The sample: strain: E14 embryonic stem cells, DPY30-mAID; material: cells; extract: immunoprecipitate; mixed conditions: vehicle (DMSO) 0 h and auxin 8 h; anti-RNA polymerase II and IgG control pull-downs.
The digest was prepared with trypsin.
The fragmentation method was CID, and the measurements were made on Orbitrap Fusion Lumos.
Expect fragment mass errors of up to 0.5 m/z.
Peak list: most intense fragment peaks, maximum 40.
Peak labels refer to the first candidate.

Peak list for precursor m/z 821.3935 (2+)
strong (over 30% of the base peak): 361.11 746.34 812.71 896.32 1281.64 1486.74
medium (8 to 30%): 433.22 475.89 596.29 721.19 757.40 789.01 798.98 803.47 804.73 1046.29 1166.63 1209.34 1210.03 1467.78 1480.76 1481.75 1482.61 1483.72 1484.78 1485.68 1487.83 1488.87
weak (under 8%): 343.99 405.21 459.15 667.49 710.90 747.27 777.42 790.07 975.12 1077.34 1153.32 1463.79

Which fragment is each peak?
y3-NH3 at 343.99, y3 at 361.11, a1 at 405.21, b1 at 433.22, y4-NH3 at 459.15, y4 at 475.89, b2 at 596.29, b3 at 667.49, y7 at 746.34, y7 isotope at 747.27, p-H2O²⁺ at 812.71, b5 at 896.32, y9 at 975.12, y10 at 1046.29, b8 at 1166.63, y11 at 1209.34, b9 at 1281.64

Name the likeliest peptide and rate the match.
[TMTpro]-QYANDNGVDGVW (0.98)